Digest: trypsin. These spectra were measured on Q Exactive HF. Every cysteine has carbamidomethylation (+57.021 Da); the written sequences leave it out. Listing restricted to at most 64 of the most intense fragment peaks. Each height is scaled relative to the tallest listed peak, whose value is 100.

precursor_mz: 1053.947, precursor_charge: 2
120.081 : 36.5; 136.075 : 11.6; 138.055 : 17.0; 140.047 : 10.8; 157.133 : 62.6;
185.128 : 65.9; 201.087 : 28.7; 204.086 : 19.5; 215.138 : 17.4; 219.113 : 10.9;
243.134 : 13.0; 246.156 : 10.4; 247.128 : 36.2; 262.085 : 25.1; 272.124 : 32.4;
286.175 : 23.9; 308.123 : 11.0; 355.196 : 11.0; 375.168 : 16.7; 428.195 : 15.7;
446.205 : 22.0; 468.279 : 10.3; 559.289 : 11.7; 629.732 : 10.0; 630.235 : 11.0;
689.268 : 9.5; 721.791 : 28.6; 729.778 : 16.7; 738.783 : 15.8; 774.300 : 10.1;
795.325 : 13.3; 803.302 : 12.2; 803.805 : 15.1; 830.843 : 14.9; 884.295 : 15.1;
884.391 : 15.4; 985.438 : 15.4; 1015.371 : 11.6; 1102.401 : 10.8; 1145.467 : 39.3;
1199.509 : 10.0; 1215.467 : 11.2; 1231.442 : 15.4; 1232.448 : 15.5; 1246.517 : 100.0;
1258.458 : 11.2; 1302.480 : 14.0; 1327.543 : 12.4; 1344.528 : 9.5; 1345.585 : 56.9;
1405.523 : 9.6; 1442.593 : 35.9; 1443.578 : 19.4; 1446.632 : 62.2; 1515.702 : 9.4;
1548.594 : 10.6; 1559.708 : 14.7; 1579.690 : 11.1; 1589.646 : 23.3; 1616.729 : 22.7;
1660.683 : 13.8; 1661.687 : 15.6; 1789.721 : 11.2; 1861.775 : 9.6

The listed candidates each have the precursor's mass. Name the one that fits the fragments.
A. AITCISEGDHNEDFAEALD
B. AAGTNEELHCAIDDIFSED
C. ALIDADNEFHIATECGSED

A, which is AITCISEGDHNEDFAEALD. Series b and y, matched ions: 15 for A, 0 for B and 1 for C.

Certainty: firm
Peak annotations: F immonium 120.081 | a2+ 157.133 | b2+ 185.128 | y2+ 247.128 | internal-AEA 272.124 | b3+ 286.175 | internal-ITC 375.168 | b4-H2O+ 428.195 | b4+ 446.205 | b5+ 559.289 | b13++ 721.791 | b14++ 795.325 | b15++ 830.843 | b12+ 1327.543 | b13+ 1442.593 | y13-H2O+ 1443.578 | y14+ 1548.594 | b14+ 1589.646 | b15+ 1660.683 | y15+ 1661.687 | b16+ 1789.721